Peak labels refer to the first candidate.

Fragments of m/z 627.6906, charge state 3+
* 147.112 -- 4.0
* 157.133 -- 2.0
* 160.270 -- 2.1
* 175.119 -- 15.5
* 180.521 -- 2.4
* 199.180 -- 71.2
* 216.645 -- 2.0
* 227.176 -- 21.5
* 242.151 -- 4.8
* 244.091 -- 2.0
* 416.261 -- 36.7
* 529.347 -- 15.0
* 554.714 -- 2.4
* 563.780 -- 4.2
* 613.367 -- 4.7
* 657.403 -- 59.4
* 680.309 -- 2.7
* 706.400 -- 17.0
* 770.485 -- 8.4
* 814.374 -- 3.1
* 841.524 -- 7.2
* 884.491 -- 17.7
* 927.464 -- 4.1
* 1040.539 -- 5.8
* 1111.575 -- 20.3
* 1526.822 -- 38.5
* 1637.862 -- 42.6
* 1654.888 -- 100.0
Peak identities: 175.119 is y(1)+ +R, 416.261 is y(4)+ +GIA, 529.347 is y(5)+ +I, 657.403 is y(7)+ +GA, 770.485 is y(8)+ +L, 841.524 is y(9)+ +A, 613.367 is y(12)++ +RLD, 706.400 is y(14)++ +AD, 1526.822 is y(15)+ +D, 1654.888 is y(16)+ +Q, 884.491 is y(17)++ +L, 227.176 is b(2)+ +IL, 1040.539 is b(9)+, 1111.575 is b(10)+ +A, 1637.862 is y(16)-NH3+, 199.180 is a(2)+, 242.151 is internal-LQ, 244.091 is internal-QD
Proposed sequence: ILQDADRLDALGAIGIAR
Certainty: confident
Could also be: none
Share of listed intensity explained: 94%
Source protein: Putative metal dependent phosphohydrolase (NVIE_028420, A0A060HUK2)
Location: 120-137
Organism: Nitrososphaera viennensis
Neutral mass: 1880.050 Da
Residues the ladder does not order: A5-D6, R7-D9, G12-A13, G15-A17

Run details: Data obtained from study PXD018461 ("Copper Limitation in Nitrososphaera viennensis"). Species: Nitrososphaera viennensis EN76. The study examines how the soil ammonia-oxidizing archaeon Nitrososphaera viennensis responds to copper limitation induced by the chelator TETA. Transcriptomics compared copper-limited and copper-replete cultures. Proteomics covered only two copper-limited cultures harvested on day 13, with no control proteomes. Sample conditions: strain: EN76; material: cells; treatment: copper limitation (TETA chelator); time: 13 days; extract: TRIzol protein extract. Digestion of the proteins employed trypsin. The instrument was Q Exactive Plus. Fragment m/z values are singly charged equivalents where a charge could be assigned, and as recorded otherwise.